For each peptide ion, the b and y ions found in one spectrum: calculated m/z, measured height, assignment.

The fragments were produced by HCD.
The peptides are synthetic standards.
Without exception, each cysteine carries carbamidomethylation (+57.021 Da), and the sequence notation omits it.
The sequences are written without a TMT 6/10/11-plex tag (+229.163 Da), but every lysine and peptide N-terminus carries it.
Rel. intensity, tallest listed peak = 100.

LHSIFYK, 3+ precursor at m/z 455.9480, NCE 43
• x = 240.660, I = 60, label = b2++
• x = 284.176, I = 22, label = b3++
• x = 343.254, I = 100, label = b1
• x = 376.276, I = 56, label = y1
• x = 480.313, I = 57, label = b2
• x = 539.339, I = 61, label = y2
• x = 567.345, I = 30, label = b3
• x = 680.429, I = 2, label = b4
• x = 686.407, I = 22, label = y3
• x = 799.492, I = 1, label = y4

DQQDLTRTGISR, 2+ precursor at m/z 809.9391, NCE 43
• x = 175.119, I = 65, label = y1
• x = 262.151, I = 12, label = y2
• x = 345.197, I = 95, label = b1
• x = 375.235, I = 3, label = y3
• x = 432.257, I = 17, label = y4
• x = 452.272, I = 19, label = y8++
• x = 473.256, I = 27, label = b2
• x = 533.304, I = 26, label = y5
• x = 543.791, I = 3, label = b7++
• x = 601.314, I = 23, label = b3
• x = 622.825, I = 8, label = b9++
• x = 637.844, I = 29, label = y11++
• x = 679.367, I = 3, label = b10++
• x = 716.341, I = 100, label = b4
• x = 722.883, I = 9, label = b11++
• x = 829.425, I = 23, label = b5
• x = 903.537, I = 7, label = y8
• x = 930.473, I = 12, label = b6
• x = 1086.574, I = 4, label = b7

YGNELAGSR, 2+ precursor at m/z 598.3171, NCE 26
• x = 175.119, I = 62, label = y1
• x = 262.151, I = 5, label = y2
• x = 319.172, I = 10, label = y3
• x = 390.210, I = 14, label = y4
• x = 393.234, I = 38, label = b1
• x = 450.255, I = 8, label = b2
• x = 503.294, I = 90, label = y5
• x = 564.298, I = 14, label = b3
• x = 632.336, I = 18, label = y6
• x = 693.341, I = 100, label = b4
• x = 746.379, I = 7, label = y7
• x = 803.401, I = 65, label = y8
• x = 806.425, I = 51, label = b5
• x = 877.462, I = 69, label = b6
• x = 934.483, I = 34, label = b7
• x = 1021.515, I = 51, label = b8

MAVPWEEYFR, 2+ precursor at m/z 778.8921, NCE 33
• x = 175.119, I = 25, label = y1
• x = 322.187, I = 3, label = y2
• x = 361.211, I = 30, label = b1
• x = 432.248, I = 60, label = b2
• x = 485.251, I = 20, label = y3
• x = 513.738, I = 1, label = y7++
• x = 531.316, I = 100, label = b3
• x = 614.293, I = 18, label = y4
• x = 628.369, I = 2, label = b4
• x = 743.336, I = 3, label = y5
• x = 814.448, I = 8, label = b5
• x = 929.415, I = 2, label = y6
• x = 943.491, I = 9, label = b6
• x = 1026.468, I = 50, label = y7
• x = 1072.533, I = 13, label = b7
• x = 1125.536, I = 9, label = y8
• x = 1196.573, I = 16, label = y9
• x = 1235.597, I = 5, label = b8
• x = 1382.665, I = 3, label = b9

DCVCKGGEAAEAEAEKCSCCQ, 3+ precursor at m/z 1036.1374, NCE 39
• x = 147.076, I = 10, label = y1
• x = 307.107, I = 32, label = y2
• x = 345.197, I = 91, label = b1
• x = 467.138, I = 10, label = y3
• x = 505.228, I = 64, label = b2
• x = 561.296, I = 19, label = b5++
• x = 589.807, I = 16, label = b6++
• x = 604.296, I = 34, label = b3
• x = 618.318, I = 18, label = b7++
• x = 682.839, I = 100, label = b8++
• x = 718.357, I = 71, label = b9++
• x = 753.876, I = 34, label = b10++
• x = 764.327, I = 22, label = b4
• x = 818.397, I = 59, label = b11++
• x = 853.916, I = 26, label = b12++
• x = 918.437, I = 30, label = b13++
• x = 953.956, I = 11, label = b14++
• x = 1018.477, I = 9, label = b15++
• x = 1071.458, I = 27, label = y6
• x = 1121.585, I = 8, label = b5
• x = 1178.606, I = 11, label = b6
• x = 1200.501, I = 15, label = y7
• x = 1235.628, I = 6, label = b7
• x = 1271.538, I = 16, label = y8
• x = 1364.670, I = 9, label = b8
• x = 1471.618, I = 11, label = y10
• x = 1506.745, I = 7, label = b10

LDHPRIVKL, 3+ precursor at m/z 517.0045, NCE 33
• x = 343.254, I = 1, label = b1
• x = 424.751, I = 3, label = b5++
• x = 458.281, I = 64, label = b2
• x = 477.837, I = 7, label = y6++
• x = 489.360, I = 2, label = y2
• x = 546.366, I = 100, label = y7++
• x = 588.428, I = 3, label = y3
• x = 595.340, I = 8, label = b3
• x = 603.880, I = 2, label = y8++
• x = 701.512, I = 4, label = y4

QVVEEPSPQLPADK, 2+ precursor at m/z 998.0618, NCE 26
• x = 358.229, I = 27, label = b1
• x = 376.276, I = 75, label = y1
• x = 457.297, I = 33, label = b2
• x = 491.303, I = 8, label = y2
• x = 499.298, I = 1, label = y7++
• x = 556.366, I = 36, label = b3
• x = 562.340, I = 2, label = y3
• x = 591.340, I = 2, label = y9++
• x = 659.393, I = 85, label = y4
• x = 685.408, I = 36, label = b4
• x = 772.477, I = 11, label = y5
• x = 814.451, I = 100, label = b5
• x = 900.535, I = 1, label = y6
• x = 911.504, I = 4, label = b6
• x = 997.588, I = 31, label = y7
• x = 1084.620, I = 5, label = y8
• x = 1181.673, I = 65, label = y9
• x = 1223.647, I = 9, label = b9
• x = 1310.715, I = 12, label = y10
• x = 1336.731, I = 26, label = b10
• x = 1439.758, I = 12, label = y11
• x = 1504.821, I = 2, label = b12
• x = 1538.826, I = 9, label = y12
• x = 1619.848, I = 14, label = b13
• x = 1637.895, I = 6, label = y13

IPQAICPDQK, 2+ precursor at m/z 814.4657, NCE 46
• x = 343.254, I = 100, label = b1
• x = 376.276, I = 56, label = y1
• x = 440.307, I = 6, label = b2
• x = 504.334, I = 91, label = y2
• x = 568.366, I = 27, label = b3
• x = 619.361, I = 13, label = y3
• x = 639.403, I = 14, label = b4
• x = 716.414, I = 48, label = y4
• x = 876.445, I = 17, label = y5
• x = 989.529, I = 2, label = y6
• x = 1060.566, I = 2, label = y7

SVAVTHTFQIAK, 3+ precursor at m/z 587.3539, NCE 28
• x = 344.731, I = 3, label = y4++
• x = 376.276, I = 25, label = y1
• x = 412.745, I = 37, label = b6++
• x = 416.271, I = 1, label = b2
• x = 447.313, I = 84, label = y2
• x = 463.269, I = 87, label = b7++
• x = 468.789, I = 2, label = y6++
• x = 487.308, I = 5, label = b3
• x = 536.803, I = 27, label = b8++
• x = 537.319, I = 20, label = y7++
• x = 560.397, I = 59, label = y3
• x = 586.376, I = 15, label = b4
• x = 600.832, I = 100, label = b9++
• x = 657.374, I = 41, label = b10++
• x = 687.424, I = 32, label = b5
• x = 688.456, I = 53, label = y4
• x = 692.893, I = 9, label = b11++
• x = 824.483, I = 9, label = b6
• x = 835.524, I = 41, label = y5
• x = 925.530, I = 1, label = b7
• x = 936.572, I = 17, label = y6

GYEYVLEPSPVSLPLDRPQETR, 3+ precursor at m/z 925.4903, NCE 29
• x = 175.119, I = 36, label = y1
• x = 276.167, I = 82, label = y2
• x = 287.192, I = 18, label = b1
• x = 393.714, I = 100, label = y6++
• x = 450.255, I = 18, label = b2
• x = 579.298, I = 36, label = b3
• x = 630.321, I = 27, label = y5
• x = 742.361, I = 45, label = b4
• x = 754.415, I = 18, label = y13++
• x = 786.422, I = 27, label = y6
• x = 841.429, I = 73, label = b5
• x = 846.457, I = 73, label = y15++
• x = 954.513, I = 45, label = b6
• x = 967.521, I = 18, label = y17++
• x = 1083.556, I = 100, label = b7
• x = 1098.587, I = 18, label = y19++
• x = 1111.585, I = 9, label = y9
• x = 1244.640, I = 9, label = y21++
• x = 1250.152, I = 18, label = b20++
• x = 1267.641, I = 18, label = b9
• x = 1300.676, I = 9, label = b21++
• x = 1311.702, I = 27, label = y11
• x = 1691.907, I = 9, label = y15

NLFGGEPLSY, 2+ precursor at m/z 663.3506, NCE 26
• x = 182.081, I = 6, label = y1
• x = 269.113, I = 18, label = y2
• x = 457.297, I = 3, label = b2
• x = 479.250, I = 19, label = y4
• x = 604.366, I = 8, label = b3
• x = 661.387, I = 6, label = b4
• x = 718.409, I = 7, label = b5
• x = 847.451, I = 100, label = b6
• x = 944.504, I = 2, label = b7
• x = 1057.588, I = 25, label = b8
• x = 1144.620, I = 3, label = b9

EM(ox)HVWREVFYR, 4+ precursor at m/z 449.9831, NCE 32
• x = 175.119, I = 11, label = y1
• x = 322.157, I = 12, label = b3++
• x = 338.182, I = 7, label = y2
• x = 359.213, I = 24, label = b1
• x = 371.691, I = 2, label = b4++
• x = 385.542, I = 2, label = y8+++
• x = 405.204, I = 1, label = b7+++
• x = 431.228, I = 11, label = y9+++
• x = 435.235, I = 5, label = y6++
• x = 438.227, I = 1, label = b8+++
• x = 480.240, I = 2, label = y10+++
• x = 485.251, I = 14, label = y3
• x = 487.250, I = 1, label = b9+++
• x = 506.248, I = 11, label = b2
• x = 528.275, I = 100, label = y7++
• x = 577.809, I = 94, label = y8++
• x = 584.319, I = 6, label = y4
• x = 607.303, I = 1, label = b7++
• x = 643.307, I = 9, label = b3
• x = 646.338, I = 11, label = y9++
• x = 656.837, I = 2, label = b8++
• x = 713.362, I = 7, label = y5
• x = 730.371, I = 1, label = b9++